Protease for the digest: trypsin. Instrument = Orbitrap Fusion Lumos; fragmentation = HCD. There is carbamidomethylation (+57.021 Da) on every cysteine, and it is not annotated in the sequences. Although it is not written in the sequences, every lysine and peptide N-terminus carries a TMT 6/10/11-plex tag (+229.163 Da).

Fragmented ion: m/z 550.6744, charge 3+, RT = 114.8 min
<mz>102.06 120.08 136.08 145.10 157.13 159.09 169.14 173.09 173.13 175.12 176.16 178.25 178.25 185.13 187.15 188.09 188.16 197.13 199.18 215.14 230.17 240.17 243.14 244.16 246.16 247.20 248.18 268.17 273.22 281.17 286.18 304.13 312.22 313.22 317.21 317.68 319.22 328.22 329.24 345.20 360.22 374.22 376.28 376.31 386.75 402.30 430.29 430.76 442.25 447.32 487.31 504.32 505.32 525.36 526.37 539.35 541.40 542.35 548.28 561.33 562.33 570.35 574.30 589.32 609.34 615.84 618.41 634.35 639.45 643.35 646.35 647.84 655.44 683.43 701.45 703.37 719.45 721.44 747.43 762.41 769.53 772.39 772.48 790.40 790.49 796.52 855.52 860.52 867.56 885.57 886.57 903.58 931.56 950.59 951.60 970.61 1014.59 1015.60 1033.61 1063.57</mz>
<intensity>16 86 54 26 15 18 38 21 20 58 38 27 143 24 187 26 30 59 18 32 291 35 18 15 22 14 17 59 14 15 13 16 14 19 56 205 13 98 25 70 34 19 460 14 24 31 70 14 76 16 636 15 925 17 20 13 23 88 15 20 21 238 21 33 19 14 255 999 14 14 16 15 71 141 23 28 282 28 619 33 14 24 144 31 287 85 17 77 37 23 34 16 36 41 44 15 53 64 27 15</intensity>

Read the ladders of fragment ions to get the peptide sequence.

The precursor, m/z 550.6744 with charge state 3+, has neutral mass 1649.001 Da.

y ladder, read from the C-terminal end, beginning with water plus a proton (19.018):
y1 376.28: +357.26 = K(+229.16)
y2 505.32: +129.04 = E
y3 618.41: +113.09 = L/I
y4 719.45: +101.04 = T
y5 790.49: +71.04 = A
y6 903.58: +113.09 = L/I
Between the last y ion and the whole peptide (MH+): 746.43 = an open gap

From the N-terminus, the b series, with one proton (1.007) as its origin:
b1 317.21: +316.20 = S with the terminal +229.16
b2 430.29: +113.08 = L/I
b3 487.31: +57.02 = G
b4 634.35: +147.04 = M(+15.99)
b5 747.43: +113.08 = L/I
b6 860.52: +113.09 = L/I
b7 931.56: +71.04 = A

Matched to SLGM[+15.9949]ILATIEK, 1648.984 Da calc. The mass differences alone cannot distinguish L from I.

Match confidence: confident
Matched peaks:
mz,ion
102.06,E immonium
145.10,internal AT-CO
157.13,internal LA-CO
173.09,internal AT
185.13,internal LA
187.15,internal TI-CO
197.13,internal TI-H2O
215.14,internal TI
230.17,intact tag
243.14,internal IE
244.16,y2-H2O++
268.17,internal LAT-H2O
286.18,internal LAT
317.21,b1
376.28,y1
386.75,y5-H2O++
402.30,a2
430.29,b2
487.31,b3
505.32,y2
570.35,b4-CH4SO
618.41,y3
634.35,b4
683.43,b5-CH4SO
701.45,y4-H2O
719.45,y4
747.43,b5
772.48,y5-H2O
790.49,y5
796.52,b6-CH4SO
860.52,b6
867.56,b7-CH4SO
885.57,y6-H2O
903.58,y6
931.56,b7
1014.59,b8-H2O
1015.60,b8-H2O iso1